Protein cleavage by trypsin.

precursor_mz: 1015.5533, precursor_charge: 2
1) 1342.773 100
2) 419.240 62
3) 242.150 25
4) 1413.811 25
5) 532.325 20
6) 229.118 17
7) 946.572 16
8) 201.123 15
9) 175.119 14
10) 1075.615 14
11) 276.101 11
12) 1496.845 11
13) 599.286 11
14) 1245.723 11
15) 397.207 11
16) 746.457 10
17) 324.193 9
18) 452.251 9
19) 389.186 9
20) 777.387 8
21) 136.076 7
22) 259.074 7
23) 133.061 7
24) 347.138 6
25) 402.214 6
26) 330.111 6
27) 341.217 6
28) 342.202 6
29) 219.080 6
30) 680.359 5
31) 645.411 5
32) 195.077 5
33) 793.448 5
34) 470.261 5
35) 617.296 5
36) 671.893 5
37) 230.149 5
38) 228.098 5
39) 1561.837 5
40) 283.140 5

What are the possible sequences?
1) EVLQM[Oxidation]APGLESLTIIPFR - 0.99

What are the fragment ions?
{"175.119": "y1", "201.123": "a2", "219.080": "M[Oxidation]A internal", "229.118": "b2", "242.150": "LQ internal", "276.101": "QM[Oxidation] internal", "324.193": "b3-H2O", "341.217": "VLQ internal", "342.202": "b3", "347.138": "QM[Oxidation]A internal", "389.186": "LQM[Oxidation] internal", "397.207": "PGLE internal", "402.214": "y3-NH3", "419.240": "y3", "452.251": "b4-H2O", "470.261": "b4", "532.325": "y4", "599.286": "b5-H2O", "617.296": "b5", "645.411": "y5", "671.893": "y12²⁺", "746.457": "y6", "946.572": "y8", "1075.615": "y9", "1245.723": "y11", "1342.773": "y12", "1413.811": "y13", "1496.845": "y14-CH4SO"}